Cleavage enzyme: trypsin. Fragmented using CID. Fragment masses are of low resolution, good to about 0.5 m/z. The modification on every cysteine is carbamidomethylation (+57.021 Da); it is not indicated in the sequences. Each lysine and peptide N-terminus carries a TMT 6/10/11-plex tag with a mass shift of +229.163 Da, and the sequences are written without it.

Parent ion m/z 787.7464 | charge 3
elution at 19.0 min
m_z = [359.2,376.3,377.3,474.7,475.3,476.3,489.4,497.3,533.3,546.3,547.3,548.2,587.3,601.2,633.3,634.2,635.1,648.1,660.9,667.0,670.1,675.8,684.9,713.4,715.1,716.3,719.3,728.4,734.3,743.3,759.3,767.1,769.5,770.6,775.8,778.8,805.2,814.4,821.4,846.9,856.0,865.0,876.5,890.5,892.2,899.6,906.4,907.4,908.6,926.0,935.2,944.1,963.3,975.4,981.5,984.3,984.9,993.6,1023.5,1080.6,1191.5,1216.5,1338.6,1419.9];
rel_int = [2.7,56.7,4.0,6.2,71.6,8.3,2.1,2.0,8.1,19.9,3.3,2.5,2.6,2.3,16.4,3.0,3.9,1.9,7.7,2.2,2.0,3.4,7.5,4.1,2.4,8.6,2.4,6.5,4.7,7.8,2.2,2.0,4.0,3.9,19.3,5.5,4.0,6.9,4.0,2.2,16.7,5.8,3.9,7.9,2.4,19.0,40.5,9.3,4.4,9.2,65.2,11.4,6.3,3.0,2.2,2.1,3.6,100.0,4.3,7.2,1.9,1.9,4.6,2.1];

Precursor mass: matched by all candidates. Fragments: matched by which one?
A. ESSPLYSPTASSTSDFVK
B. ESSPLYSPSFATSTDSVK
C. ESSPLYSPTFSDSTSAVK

C, namely ESSPLYSPTFSDSTSAVK.

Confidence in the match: firm, 99%
Matched peaks: 376.3: y(1)+, 377.3: y(1)+ iso1, 475.3: y(2)+, 476.3: y(2)+ iso1, 533.3: b(3)+, 546.3: y(3)+, 547.3: y(3)+ iso1, 587.3: b(9)-H2O++, 633.3: y(4)+, 634.2: y(4)+ iso1, 660.9: b(10)-H2O++, 684.9: y(11)++, 713.4: b(11)++, 728.4: y(12)++, 743.3: b(5)+, 814.4: b(13)++, 821.4: y(6)+, 856.0: b(14)-H2O++, 865.0: b(14)++, 899.6: b(15)-H2O++, 906.4: b(6)+, 907.4: b(6)+ iso1, 935.2: b(16)-H2O++, 944.1: b(16)++, 975.4: b(7)-H2O+, 993.6: b(17)++, 1023.5: y(8)+, 1191.5: b(9)+, 1338.6: b(10)+